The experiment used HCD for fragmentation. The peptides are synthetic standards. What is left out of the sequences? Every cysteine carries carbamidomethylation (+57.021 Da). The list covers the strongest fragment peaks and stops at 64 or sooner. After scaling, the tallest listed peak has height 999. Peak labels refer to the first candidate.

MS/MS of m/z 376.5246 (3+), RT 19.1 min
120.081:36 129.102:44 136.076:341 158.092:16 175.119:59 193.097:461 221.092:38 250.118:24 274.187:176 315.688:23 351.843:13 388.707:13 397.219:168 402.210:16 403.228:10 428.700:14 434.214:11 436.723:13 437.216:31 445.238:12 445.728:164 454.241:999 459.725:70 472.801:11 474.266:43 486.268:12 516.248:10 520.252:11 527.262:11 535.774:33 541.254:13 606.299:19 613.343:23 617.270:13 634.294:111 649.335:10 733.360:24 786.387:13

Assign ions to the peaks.
175.119 = y(1) +R, 274.187 = y(2) +V, 403.228 = y(3) +E, 474.266 = y(4) +A, 315.688 = y(5)++ +R, 397.219 = y(6)++ +Y, 454.241 = y(7)++ +N, 535.774 = y(8)++ +Y, 221.092 = b(2) +GY, 158.092 = y(1)-NH3, 613.343 = y(5)-NH3, 388.707 = y(6)-NH3++, 445.238 = y(7)-H2O++, 445.728 = y(7)-NH3++, 527.262 = y(8)-NH3++, 193.097 = a(2), 434.214 = internal-NYR, 520.252 = internal-YRAE, 136.076 = imm(Y)

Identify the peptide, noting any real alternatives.
GYNYRAEVR
Probability correct: 99%